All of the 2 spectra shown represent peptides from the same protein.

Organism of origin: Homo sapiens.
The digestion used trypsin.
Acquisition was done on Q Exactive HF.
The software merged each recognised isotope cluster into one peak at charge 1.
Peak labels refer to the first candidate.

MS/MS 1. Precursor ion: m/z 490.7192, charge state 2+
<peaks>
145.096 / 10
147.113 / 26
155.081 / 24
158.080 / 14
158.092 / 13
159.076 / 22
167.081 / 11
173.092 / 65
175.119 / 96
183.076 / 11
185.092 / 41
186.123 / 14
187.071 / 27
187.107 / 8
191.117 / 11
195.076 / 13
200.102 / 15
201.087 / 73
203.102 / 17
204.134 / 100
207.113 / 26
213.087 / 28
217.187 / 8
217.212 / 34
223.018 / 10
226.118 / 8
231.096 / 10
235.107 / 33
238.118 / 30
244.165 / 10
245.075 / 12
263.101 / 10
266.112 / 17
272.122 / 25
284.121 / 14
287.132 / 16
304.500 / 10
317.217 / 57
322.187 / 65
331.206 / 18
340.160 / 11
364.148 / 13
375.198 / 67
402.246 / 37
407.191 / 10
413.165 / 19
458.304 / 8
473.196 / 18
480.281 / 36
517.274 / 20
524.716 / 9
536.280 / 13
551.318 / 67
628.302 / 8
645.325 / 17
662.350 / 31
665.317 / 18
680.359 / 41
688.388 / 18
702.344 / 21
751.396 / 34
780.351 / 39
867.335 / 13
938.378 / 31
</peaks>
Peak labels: y(1) (175.119), y(2) (322.187), y(4) (536.280), y(6) (780.351), b(2) (201.087), y(1)-NH3 (158.092), b(2)-H2O (183.076), a(2) (173.092)
Rank 1: AEDEVDFR, secure, 99%

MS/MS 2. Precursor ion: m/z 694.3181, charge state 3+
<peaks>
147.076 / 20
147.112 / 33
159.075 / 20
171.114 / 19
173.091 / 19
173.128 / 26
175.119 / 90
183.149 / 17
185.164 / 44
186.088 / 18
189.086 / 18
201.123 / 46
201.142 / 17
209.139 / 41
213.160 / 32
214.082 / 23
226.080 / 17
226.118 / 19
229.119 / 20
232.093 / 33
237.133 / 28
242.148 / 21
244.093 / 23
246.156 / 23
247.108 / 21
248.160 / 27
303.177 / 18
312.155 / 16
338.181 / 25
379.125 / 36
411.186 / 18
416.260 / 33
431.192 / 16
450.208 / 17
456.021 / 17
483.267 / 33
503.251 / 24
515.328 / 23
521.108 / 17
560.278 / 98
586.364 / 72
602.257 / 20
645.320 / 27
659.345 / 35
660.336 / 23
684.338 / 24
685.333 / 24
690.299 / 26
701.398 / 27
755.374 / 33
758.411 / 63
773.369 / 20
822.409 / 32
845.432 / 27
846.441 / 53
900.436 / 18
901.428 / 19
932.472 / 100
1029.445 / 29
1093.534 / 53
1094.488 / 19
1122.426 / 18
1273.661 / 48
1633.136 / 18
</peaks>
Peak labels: y(1) (175.119), y(2) (303.177), y(3) (416.260), y(4) (515.328), y(5) (586.364), y(6) (701.398), y(7) (758.411), y(8) (845.432), y(9) (932.472), b(3) (232.093), b(4) (379.125), b(3)-H2O (214.082), a(2) (147.076), internal GDA (244.093)
Rank 1: SSGM[Oxidation]PTDQESLSSGDAVLQR, secure, 99%

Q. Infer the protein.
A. A-kinase anchor protein 13 (AKAP13, Q12802).